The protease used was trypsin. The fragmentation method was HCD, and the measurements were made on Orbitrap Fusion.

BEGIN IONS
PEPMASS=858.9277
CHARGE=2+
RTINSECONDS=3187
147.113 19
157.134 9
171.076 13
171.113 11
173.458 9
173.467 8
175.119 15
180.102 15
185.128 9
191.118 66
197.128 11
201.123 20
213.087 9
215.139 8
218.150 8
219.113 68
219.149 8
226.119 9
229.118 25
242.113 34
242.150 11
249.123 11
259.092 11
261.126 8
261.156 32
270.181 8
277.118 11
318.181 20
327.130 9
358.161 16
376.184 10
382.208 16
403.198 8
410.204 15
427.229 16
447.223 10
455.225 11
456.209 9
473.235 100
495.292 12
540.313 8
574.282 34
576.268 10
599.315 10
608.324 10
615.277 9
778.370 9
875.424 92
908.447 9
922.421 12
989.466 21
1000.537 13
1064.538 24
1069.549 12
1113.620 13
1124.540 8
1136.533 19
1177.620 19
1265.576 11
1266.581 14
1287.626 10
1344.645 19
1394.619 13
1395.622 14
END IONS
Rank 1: STALGSMANYITTTSAK - strong, 90%
Chemical formula: C72H121N19O27S
Monoisotopic mass: 1715.8400 Da
Mass error: +0.5 ppm
Share of listed intensity explained: 13%
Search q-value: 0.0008
Neutral mass: 1715.841 Da
Residues the ladder does not order: S1-L4, S6-M7, A8-I11, T12-S15
Labelled peaks: [(147.113, "y1"), (218.150, "y2"), (608.324, "y6"), (1069.549, "y10"), (1287.626, "y12"), (1344.645, "y13"), (201.123, "y2-NH3"), (171.076, "b2-H2O"), (242.113, "b3-H2O")]
Likely also present: LGANAILGVSM(+15.99)ATAAAAAK, 2+, precursor 858.97. Ions: b2 171.113, b3 242.150, b5 427.229, b6 540.313, y10 908.447, y12 1064.538, y13 1177.620